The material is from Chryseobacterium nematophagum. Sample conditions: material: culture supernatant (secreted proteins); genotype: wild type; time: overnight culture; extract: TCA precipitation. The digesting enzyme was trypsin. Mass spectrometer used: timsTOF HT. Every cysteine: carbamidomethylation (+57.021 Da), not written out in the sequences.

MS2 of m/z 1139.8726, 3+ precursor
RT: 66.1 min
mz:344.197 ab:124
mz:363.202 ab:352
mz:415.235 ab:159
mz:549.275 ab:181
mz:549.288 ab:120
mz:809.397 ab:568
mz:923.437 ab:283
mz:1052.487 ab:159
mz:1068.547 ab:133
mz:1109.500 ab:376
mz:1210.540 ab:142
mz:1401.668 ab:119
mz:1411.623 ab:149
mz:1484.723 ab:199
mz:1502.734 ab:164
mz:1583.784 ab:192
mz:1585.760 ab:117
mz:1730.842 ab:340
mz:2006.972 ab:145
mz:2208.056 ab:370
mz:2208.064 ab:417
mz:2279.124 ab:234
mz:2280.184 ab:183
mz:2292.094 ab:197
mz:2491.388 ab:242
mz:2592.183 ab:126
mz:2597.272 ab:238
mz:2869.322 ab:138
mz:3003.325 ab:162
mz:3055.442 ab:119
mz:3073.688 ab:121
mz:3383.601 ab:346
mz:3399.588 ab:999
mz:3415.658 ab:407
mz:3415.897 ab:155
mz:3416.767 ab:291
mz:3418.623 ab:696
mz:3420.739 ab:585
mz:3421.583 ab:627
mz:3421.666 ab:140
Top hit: VMLAPNGGNTIADFTVELYNSTGENPYWTSR
Reliability: 0.90
Modified residues: none
Precursor mass error: -0.7 ppm
Explained intensity: 47%
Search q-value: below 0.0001
Protein: T9SS C-terminal target domain-containing protein (D1632_11970, A0A3M7L6I6)
Protein's organism: Chryseobacterium nematophagum
Order not fixed by the main ion series: V1-L3, P5-I11, A12-F14, V16-E17, L18-Y19, N20-S21, P26-Y27, T29-R31
Ions assigned:
mz:344.197 ab:124 [b3]
mz:363.202 ab:352 [y3]
mz:415.235 ab:159 [b4]
mz:549.275 ab:181 [y4]
mz:549.288 ab:120 [unknown]
mz:809.397 ab:568 [y6]
mz:923.437 ab:283 [y7]
mz:1052.487 ab:159 [y8]
mz:1068.547 ab:133 [b11]
mz:1109.500 ab:376 [y9]
mz:1210.540 ab:142 [y10]
mz:1401.668 ab:119 [b14]
mz:1411.623 ab:149 [y12]
mz:1484.723 ab:199 [b15-H2O]
mz:1502.734 ab:164 [b15]
mz:1583.784 ab:192 [b16-H2O]
mz:1585.760 ab:117 [y29-NH3²⁺]
mz:1730.842 ab:340 [b17]
mz:2006.972 ab:145 [b19]
mz:2208.056 ab:370 [unknown]
mz:2208.064 ab:417 [b21]
mz:2279.124 ab:234 [unknown]
mz:2280.184 ab:183 [unknown]
mz:2292.094 ab:197 [b22-NH3]
mz:2491.388 ab:242 [unknown]
mz:2592.183 ab:126 [b25-NH3]
mz:2597.272 ab:238 [unknown]
mz:2869.322 ab:138 [b27]
mz:3003.325 ab:162 [y27]
mz:3055.442 ab:119 [b28]
mz:3073.688 ab:121 [unknown]
mz:3383.601 ab:346 [unknown]
mz:3399.588 ab:999 [unknown]
mz:3415.658 ab:407 [unknown]
mz:3415.897 ab:155 [unknown]
mz:3416.767 ab:291 [unknown]
mz:3418.623 ab:696 [unknown]
mz:3420.739 ab:585 [unknown]
mz:3421.583 ab:627 [unknown]
mz:3421.666 ab:140 [unknown]